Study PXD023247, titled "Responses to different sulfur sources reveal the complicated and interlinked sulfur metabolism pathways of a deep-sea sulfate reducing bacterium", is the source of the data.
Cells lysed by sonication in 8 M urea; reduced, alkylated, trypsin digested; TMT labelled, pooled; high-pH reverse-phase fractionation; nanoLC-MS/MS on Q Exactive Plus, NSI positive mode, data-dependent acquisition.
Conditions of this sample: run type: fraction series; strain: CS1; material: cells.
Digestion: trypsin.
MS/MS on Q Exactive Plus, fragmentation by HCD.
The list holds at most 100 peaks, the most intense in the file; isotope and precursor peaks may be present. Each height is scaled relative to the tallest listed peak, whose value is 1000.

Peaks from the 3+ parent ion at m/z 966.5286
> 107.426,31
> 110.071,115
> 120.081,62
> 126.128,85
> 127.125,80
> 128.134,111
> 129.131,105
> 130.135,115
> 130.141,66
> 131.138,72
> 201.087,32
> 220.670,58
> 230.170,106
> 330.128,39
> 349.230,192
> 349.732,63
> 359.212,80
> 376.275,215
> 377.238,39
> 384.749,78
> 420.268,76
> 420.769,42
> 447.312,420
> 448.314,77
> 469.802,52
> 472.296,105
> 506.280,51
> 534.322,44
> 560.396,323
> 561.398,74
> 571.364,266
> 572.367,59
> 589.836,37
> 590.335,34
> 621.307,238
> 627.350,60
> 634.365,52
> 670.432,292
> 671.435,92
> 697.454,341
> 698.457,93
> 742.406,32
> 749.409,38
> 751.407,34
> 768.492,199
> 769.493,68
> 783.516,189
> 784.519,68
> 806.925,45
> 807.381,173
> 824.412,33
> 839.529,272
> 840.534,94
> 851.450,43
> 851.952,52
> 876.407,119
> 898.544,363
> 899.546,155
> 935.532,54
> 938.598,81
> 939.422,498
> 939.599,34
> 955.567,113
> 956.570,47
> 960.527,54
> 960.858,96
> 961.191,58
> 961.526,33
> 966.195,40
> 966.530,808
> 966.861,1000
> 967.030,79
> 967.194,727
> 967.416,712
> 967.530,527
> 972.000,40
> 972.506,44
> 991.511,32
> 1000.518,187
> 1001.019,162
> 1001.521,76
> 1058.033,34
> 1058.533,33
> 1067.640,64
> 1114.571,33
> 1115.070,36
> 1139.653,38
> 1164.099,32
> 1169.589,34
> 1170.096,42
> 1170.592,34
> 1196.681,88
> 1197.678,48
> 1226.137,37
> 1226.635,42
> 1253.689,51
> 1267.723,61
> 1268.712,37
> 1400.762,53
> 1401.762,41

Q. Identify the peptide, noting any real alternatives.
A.
1. [+229.1629]-ELVVLDGPSGGFTEAEEVAAHLAK[+229.1629]	secure

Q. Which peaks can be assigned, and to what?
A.
966.861 p³⁺ M+1
966.530 p³⁺
967.194 p³⁺ M+2
967.530 p³⁺ M+3
447.312 y2
898.544 b6
697.454 y4
560.396 y3
670.432 b4
839.529 y6
571.364 b3
376.275 y1
768.492 y5
349.230 y4²⁺
783.516 b5
1000.518 y18²⁺
1001.019 y18²⁺ M+1
899.546 b6 M+1
130.135 reporter ion
110.071 imm H
955.567 b7
128.134 reporter ion
230.170 whole tag
472.296 b2
129.131 reporter ion
960.858 p-H2O³⁺ M+1
840.534 y6 M+1
698.457 y4 M+1
671.435 b4 M+1
126.128 reporter ion
938.598 y7
359.212 b1
127.125 reporter ion
384.749 y5²⁺
448.314 y2 M+1
1001.521 y18²⁺ M+2
420.268 y6²⁺
561.398 y3 M+1
131.138 reporter ion
769.493 y5 M+1
784.519 b5 M+1
130.141 reporter ion
1067.640 y8
349.732 y4²⁺ M+1
120.081 imm F
1267.723 y10
572.367 b3 M+1
961.191 p-H2O³⁺ M+2
960.527 p-H2O³⁺
1400.762 b12
851.952 y14²⁺ M+1
469.802 y7²⁺
634.365 y10²⁺
1253.689 b11
956.570 b7 M+1
972.506 y17²⁺ M+1
534.322 y8²⁺
851.450 y14²⁺
1170.096 b21²⁺ M+1
1226.635 b22²⁺ M+1
420.769 y6²⁺ M+1
1401.762 b12 M+1
972.000 y17²⁺
330.128 int. EAE
1139.653 b9
749.409 y12²⁺
589.836 y9-H2O²⁺
1226.137 b22²⁺
1115.070 y20²⁺ M+1
1058.033 y19²⁺
1169.589 b21²⁺
1170.592 b21²⁺ M+2
590.335 y9-H2O²⁺ M+1
939.599 y7 M+1
1114.571 y20²⁺
961.526 p-H2O³⁺ M+3
1058.533 y19²⁺ M+1
991.511 y18-H2O²⁺
1164.099 y21²⁺
201.087 int. EA

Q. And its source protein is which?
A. Electron transfer flavoprotein subunit beta (DQK91_00990, A0A6P1ZL71), residues 88 to 111.